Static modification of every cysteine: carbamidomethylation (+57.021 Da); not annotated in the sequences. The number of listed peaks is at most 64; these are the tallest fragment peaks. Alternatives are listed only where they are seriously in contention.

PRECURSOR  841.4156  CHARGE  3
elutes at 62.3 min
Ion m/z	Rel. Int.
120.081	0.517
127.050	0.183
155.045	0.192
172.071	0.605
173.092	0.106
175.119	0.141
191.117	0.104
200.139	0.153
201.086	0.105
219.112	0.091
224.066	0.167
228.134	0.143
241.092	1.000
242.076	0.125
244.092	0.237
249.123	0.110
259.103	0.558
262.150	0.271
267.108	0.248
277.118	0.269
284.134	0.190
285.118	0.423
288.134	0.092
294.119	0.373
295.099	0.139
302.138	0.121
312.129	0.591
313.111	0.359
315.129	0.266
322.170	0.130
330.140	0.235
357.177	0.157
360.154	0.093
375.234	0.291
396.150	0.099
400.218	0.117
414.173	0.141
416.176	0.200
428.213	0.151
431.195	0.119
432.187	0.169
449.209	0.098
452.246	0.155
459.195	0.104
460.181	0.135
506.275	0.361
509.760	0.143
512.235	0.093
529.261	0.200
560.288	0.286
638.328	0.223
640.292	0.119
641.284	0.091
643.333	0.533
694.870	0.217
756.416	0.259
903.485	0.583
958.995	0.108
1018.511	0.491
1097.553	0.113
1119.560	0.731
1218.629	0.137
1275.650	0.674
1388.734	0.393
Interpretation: GNSAFETAENILGVTN[+0.9840]FIHMLSR
Confidence in the match: 99%
Modified residues: deamidation on N16; Calculated monoisotopic mass: 2521.2271 Da; Error: -0.9 ppm; Share of listed intensity explained: 80%; Bond coverage: 16 of 22; Taxon: Homo sapiens; Order not shown by the fragments: G1-N2, F5-E6, T7-I11
Labelled peaks: 241.09 b3-H2O | 1119.56 y9 | 1275.65 y11 | 172.07 b2 | 312.13 b4-H2O | 903.49 y7 | 259.10 b3 | 643.33 y5 | 120.08 Imm-F | 1018.51 y8 | 1388.73 y12 | 506.28 y4 | 313.11 b4-NH3 | 375.23 y3 | 560.29 y9 2+ | 262.15 y2 | 277.12 internal FE | 315.13 internal AEN | 756.42 y6 | 244.09 internal EN | 330.14 b4 | 638.33 y11 2+ | 694.87 y12 2+ | 416.18 internal TAEN | 529.26 internal FIHM | 155.05 b2-NH3 | 357.18 internal ENI | 452.25 y7 2+ | 200.14 internal NI-CO | 428.21 internal AENI | 509.76 y8 2+ | 228.13 internal NI | 175.12 y1 | 1218.63 y10 | 460.18 b5-NH3 | 322.17 y5 2+ | 242.08 b3-NH3 | 249.12 internal FE-CO | 959.00 y17 2+ | 173.09 internal TA | 201.09 internal AE | 191.12 internal AF-CO | 459.20 b5-H2O | 219.11 internal AF

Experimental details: The sample under study is from Homo sapiens. Peptides were produced with trypsin as the protease. MS2 fragmentation method: HCD.